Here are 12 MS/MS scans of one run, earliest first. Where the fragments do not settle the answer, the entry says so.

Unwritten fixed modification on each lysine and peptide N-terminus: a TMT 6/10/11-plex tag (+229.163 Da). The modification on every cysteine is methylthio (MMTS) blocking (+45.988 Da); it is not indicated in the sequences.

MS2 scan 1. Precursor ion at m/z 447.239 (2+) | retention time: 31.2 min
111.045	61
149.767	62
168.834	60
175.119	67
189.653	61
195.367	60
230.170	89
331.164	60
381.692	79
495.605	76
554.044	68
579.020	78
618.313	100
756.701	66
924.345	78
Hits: unknown

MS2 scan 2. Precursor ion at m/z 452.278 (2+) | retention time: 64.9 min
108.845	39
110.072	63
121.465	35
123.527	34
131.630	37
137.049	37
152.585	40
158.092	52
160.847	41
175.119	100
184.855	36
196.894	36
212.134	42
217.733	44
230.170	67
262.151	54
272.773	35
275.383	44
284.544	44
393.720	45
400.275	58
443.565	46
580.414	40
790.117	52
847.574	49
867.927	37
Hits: none found

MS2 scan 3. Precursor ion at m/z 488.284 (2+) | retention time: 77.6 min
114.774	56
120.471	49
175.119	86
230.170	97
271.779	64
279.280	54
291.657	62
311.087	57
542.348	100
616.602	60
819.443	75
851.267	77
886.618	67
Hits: no peptide assigned

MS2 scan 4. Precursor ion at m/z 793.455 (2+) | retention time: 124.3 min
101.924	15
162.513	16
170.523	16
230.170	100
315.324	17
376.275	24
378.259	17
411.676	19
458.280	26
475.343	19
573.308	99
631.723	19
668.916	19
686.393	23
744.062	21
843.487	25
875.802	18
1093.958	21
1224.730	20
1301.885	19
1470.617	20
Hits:
* VEDLGPGNAQK: 85%
Ion assignments: tag ion (230.170), b3 (573.308), b2 (458.280), y6 (843.487), y1 (376.275), b4 (686.393)

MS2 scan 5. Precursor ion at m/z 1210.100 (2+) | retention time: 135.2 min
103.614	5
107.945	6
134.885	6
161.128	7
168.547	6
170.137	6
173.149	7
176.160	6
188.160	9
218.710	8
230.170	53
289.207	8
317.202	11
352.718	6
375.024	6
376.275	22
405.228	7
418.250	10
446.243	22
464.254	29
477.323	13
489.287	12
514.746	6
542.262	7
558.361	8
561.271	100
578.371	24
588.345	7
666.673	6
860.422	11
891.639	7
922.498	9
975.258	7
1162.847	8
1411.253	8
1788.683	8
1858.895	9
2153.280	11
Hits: unassigned

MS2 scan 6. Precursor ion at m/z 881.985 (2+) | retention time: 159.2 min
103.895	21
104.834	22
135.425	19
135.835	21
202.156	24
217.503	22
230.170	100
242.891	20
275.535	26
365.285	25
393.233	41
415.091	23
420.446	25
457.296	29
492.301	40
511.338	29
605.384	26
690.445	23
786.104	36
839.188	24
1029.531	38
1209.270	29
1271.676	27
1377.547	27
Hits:
* YVIESSGPAAAELAR: 80%
Ion assignments: tag ion (230.170), b1 (393.233), b2 (492.301), y11 (1029.531), b3 (605.384)

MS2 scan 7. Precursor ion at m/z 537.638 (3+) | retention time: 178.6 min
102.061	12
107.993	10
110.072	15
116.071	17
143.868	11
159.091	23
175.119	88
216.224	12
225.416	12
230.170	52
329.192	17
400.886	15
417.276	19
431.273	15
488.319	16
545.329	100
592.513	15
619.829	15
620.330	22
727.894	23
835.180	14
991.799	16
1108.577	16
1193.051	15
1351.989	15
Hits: none found

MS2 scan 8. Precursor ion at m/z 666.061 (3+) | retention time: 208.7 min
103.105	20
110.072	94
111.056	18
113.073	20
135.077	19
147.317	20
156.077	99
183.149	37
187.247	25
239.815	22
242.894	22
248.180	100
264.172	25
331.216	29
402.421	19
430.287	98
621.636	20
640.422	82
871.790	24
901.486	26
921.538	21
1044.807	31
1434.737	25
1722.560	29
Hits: not identified

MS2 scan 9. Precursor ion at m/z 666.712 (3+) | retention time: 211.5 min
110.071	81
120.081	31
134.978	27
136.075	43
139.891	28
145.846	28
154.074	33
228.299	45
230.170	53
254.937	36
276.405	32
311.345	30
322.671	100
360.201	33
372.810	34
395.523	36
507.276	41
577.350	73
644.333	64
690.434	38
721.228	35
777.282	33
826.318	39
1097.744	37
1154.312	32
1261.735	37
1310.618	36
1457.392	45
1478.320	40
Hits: unassigned

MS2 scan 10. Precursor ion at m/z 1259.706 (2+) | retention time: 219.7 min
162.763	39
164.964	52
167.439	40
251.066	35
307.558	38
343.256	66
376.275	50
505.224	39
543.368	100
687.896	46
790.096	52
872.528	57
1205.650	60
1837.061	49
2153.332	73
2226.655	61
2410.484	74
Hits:
* LISLTDEQALSGNEELTVK: 90%
Ion assignments: b3 (543.368), b1 (343.256), y9 (1205.650), b6 (872.528), y1 (376.275)

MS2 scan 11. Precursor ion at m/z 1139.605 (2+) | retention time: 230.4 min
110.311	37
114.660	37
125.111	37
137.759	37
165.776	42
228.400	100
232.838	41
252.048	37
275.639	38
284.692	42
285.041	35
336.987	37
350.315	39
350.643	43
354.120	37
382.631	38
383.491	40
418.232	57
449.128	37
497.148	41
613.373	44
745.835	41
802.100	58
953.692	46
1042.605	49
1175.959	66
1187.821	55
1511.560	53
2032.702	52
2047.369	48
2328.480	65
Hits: unassigned

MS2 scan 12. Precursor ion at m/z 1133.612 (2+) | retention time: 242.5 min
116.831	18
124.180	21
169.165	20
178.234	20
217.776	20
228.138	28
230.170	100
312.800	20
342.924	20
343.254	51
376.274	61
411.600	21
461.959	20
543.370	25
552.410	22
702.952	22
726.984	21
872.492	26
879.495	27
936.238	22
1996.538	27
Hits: unknown

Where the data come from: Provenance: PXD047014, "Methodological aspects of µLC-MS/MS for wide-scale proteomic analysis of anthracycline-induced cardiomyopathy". Biological source: Oryctolagus cuniculus. Conditions of this sample: strain: New Zealand White; material: left ventricular myocardium; tmt channels: daunorubicin-treated and saline control, 3 animals each. Enzyme: trypsin. For these measurements the instrument was Q Exactive and fragmentation was done by HCD.